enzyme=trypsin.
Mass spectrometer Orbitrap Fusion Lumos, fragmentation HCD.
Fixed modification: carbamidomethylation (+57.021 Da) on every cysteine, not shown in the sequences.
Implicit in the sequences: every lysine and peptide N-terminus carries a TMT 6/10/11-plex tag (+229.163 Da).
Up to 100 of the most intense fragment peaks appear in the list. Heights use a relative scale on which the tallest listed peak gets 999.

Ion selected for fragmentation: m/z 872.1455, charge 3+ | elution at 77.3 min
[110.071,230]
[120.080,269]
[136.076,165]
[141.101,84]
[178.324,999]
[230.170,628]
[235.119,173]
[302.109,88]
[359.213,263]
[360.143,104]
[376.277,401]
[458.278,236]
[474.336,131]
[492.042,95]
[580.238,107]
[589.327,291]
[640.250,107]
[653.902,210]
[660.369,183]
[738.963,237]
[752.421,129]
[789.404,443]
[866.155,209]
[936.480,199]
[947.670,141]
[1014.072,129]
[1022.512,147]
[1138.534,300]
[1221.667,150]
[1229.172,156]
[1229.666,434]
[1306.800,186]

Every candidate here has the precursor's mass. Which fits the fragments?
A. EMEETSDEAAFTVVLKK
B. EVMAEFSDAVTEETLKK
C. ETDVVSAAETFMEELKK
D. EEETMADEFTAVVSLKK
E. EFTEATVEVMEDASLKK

The answer is B, EVMAEFSDAVTEETLKK. Matched ions (b and y): 2 for A, 13 for B, 2 for C, 2 for D and 2 for E.

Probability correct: 99%
Identified fragments:
imm. F: 120.08
cleaved tag: 230.17
b1: 359.21
int(TEE): 360.14
y1: 376.28
b2: 458.28
y4++: 474.34
b3: 589.33
y7++: 653.90
b4: 660.37
y9++: 738.96
b5: 789.40
precursor-H2O+++: 866.16
b6: 936.48
y4: 947.67
b8: 1138.53
y7: 1306.80